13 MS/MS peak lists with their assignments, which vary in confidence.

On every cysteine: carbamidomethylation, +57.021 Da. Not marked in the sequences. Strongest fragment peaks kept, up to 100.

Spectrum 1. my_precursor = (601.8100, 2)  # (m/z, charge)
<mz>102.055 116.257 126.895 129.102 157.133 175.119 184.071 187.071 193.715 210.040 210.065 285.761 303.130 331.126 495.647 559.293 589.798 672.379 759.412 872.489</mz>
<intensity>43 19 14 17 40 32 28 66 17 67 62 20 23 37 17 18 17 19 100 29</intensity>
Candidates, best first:
1) GSGEISLNGAAAR: 90%
Monoisotopic mass: 1201.6051 Da
Explained peaks: 102.055 (E immonium), 175.119 (y1), 184.071 (b3-H2O), 303.130 (a4), 331.126 (b4), 559.293 (y6), 672.379 (y7), 759.412 (y8), 872.489 (y9)

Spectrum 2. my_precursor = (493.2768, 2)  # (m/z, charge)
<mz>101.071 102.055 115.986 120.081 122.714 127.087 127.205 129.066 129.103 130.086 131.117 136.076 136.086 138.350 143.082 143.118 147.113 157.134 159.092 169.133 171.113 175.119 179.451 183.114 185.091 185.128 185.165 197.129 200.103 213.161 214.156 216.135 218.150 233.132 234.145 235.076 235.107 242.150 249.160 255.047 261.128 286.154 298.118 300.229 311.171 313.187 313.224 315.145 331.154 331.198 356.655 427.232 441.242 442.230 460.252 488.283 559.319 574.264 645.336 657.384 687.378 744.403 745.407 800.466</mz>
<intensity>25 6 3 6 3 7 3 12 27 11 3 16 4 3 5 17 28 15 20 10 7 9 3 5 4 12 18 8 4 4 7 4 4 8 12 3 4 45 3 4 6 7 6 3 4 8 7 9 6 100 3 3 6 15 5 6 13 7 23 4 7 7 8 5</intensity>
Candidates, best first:
1) AGLVWQPSK: 95%
Monoisotopic mass: 984.5393 Da
Explained peaks: 101.071 (a2), 129.066 (b2), 129.103 (y1-H2O), 130.086 (y1-NH3), 143.118 (internal GL-CO), 147.113 (y1), 159.092 (W immonium), 171.113 (internal GL), 185.091 (internal PS), 185.165 (internal LV-CO), 213.161 (internal LV), 214.156 (a3), 216.135 (y2-H2O), 234.145 (y2), 242.150 (b3), 286.154 (internal VW), 313.187 (y3-H2O), 315.145 (internal WQ), 331.198 (y3), 441.242 (y4-H2O), 442.230 (y4-NH3), 645.336 (y5), 744.403 (y6)

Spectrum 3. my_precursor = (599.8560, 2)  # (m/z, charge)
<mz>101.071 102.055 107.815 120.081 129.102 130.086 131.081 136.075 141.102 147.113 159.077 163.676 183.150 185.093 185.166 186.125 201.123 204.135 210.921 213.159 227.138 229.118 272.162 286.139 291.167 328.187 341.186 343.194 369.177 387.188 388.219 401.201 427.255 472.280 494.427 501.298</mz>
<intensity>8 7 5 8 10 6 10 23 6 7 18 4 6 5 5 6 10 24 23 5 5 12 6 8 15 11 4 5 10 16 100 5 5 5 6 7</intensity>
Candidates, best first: none found

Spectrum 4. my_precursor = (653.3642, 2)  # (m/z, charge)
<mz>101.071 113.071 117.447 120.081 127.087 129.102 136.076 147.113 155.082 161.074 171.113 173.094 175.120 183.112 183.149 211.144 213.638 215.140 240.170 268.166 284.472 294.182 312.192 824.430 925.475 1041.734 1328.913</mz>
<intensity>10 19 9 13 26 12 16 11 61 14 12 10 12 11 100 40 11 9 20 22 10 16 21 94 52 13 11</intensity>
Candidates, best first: no peptide assigned

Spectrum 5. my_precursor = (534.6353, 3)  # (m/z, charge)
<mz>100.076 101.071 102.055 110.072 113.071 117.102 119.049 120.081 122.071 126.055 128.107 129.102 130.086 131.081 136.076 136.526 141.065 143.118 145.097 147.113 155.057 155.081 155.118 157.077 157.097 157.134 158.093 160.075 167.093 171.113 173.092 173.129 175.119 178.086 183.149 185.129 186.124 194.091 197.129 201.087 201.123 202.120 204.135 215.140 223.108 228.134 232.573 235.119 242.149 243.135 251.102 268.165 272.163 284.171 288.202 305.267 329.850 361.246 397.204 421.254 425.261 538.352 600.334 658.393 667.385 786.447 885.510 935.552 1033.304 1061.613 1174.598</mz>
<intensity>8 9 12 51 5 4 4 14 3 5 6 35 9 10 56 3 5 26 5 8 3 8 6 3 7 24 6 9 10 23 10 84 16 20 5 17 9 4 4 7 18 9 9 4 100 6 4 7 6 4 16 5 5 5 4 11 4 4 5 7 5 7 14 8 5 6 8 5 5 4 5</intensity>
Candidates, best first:
1) VAELQYGKLPGLEGK: 80%
Explained peaks: 101.071 (Q immonium), 102.055 (E immonium), 129.102 (y1-H2O), 130.086 (y1-NH3), 136.076 (Y immonium), 143.118 (a2), 147.113 (y1), 167.093 (y3^2+), 171.113 (b2), 186.124 (y2-H2O), 204.135 (y2), 243.135 (y5-H2O^2+), 268.165 (internal LPG), 272.163 (a3), 421.254 (y8^2+), 600.334 (y6), 1061.613 (y10)

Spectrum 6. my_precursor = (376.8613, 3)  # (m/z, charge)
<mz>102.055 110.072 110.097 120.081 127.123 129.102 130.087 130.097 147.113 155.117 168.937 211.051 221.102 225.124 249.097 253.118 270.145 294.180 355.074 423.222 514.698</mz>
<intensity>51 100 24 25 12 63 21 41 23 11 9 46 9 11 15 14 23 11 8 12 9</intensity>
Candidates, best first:
1) TRDGYLEFK: 85%
Monoisotopic mass: 1127.5611 Da
Explained peaks: 102.055 (E immonium), 120.081 (F immonium), 129.102 (y1-H2O), 130.087 (y1-NH3), 147.113 (y1), 294.180 (y2), 423.222 (y3)

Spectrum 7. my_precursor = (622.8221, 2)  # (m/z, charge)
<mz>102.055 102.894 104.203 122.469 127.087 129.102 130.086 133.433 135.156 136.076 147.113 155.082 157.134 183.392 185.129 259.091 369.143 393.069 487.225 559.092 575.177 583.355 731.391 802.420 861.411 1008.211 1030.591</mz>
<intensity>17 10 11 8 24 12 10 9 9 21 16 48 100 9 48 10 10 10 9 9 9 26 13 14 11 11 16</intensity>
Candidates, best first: not identified

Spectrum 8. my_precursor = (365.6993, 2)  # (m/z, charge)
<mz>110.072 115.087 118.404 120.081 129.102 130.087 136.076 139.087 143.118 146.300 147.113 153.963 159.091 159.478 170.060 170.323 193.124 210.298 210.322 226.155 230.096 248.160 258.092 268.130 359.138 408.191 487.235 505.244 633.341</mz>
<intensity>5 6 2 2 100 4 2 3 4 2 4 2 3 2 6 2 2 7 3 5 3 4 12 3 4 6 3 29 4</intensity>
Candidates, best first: no reliable match

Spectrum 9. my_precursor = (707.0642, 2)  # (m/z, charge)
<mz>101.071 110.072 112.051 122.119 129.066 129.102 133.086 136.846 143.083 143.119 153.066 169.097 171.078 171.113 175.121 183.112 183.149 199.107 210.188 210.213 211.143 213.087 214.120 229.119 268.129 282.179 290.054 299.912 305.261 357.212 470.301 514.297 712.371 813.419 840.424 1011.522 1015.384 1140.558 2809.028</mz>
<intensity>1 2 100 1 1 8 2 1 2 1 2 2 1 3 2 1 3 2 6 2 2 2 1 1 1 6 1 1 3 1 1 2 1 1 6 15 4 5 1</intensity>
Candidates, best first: not identified

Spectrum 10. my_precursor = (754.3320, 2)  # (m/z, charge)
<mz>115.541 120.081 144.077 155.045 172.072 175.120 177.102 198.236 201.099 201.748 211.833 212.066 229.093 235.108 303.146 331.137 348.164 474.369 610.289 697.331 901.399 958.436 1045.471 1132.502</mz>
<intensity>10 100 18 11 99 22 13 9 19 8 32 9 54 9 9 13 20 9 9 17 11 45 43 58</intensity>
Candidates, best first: none found

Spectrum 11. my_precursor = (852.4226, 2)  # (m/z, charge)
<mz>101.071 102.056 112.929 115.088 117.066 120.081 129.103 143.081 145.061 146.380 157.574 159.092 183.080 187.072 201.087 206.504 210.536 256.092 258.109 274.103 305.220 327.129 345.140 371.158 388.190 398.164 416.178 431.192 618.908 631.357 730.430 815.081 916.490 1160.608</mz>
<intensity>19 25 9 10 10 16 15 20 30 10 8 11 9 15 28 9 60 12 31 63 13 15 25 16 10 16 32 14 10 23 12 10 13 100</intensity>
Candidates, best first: no reliable match

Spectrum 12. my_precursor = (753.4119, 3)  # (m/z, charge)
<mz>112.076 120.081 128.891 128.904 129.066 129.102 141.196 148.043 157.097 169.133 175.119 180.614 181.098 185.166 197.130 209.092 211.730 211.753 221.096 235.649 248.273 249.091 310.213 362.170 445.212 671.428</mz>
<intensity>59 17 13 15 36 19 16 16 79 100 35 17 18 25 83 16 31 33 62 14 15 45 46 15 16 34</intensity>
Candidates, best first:
1) M[Oxidation]TPVLVFDIETIPDVAGLRR: 35%
Explained peaks: 120.081 (F immonium), 175.119 (y1), 221.096 (a2), 249.091 (b2), 310.213 (internal PVL), 362.170 (internal VFD), 445.212 (b4), 671.428 (y6)

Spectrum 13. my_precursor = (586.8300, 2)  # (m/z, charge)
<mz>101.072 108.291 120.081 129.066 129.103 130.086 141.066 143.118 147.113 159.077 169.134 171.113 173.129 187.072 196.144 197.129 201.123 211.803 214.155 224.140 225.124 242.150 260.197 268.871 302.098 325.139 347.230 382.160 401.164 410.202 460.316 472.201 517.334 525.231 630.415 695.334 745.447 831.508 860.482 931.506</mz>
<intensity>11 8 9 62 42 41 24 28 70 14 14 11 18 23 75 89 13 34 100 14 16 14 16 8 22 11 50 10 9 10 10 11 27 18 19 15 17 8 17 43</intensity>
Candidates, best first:
1) QIADDLGISIK: 99%
Monoisotopic mass: 1171.6449 Da
Explained peaks: 101.072 (a1), 129.103 (y1-H2O), 130.086 (y1-NH3), 143.118 (internal LG-CO), 147.113 (y1), 159.077 (internal AD-CO), 171.113 (internal LG), 173.129 (internal IS-CO), 187.072 (internal AD), 201.123 (internal IS), 214.155 (a2), 224.140 (b2-H2O), 225.124 (b2-NH3), 242.150 (b2), 260.197 (y2), 302.098 (internal ADD), 347.230 (y3), 401.164 (internal DDLG), 410.202 (b4-H2O), 460.316 (y4), 517.334 (y5), 525.231 (b5-H2O), 630.415 (y6), 695.334 (b7-H2O), 745.447 (y7), 860.482 (y8), 931.506 (y9)

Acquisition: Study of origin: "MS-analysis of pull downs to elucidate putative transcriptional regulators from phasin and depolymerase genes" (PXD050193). The material is from Cupriavidus necator H16. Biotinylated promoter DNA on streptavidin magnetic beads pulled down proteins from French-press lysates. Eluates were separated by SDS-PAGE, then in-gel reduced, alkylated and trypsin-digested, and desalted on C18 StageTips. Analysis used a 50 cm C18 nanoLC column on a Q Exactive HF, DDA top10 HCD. The enzyme used for digestion was trypsin. Mass spectrometer: Q Exactive HF. Multiply charged fragments may be listed at their singly charged m/z, since the data were charge-deconvoluted.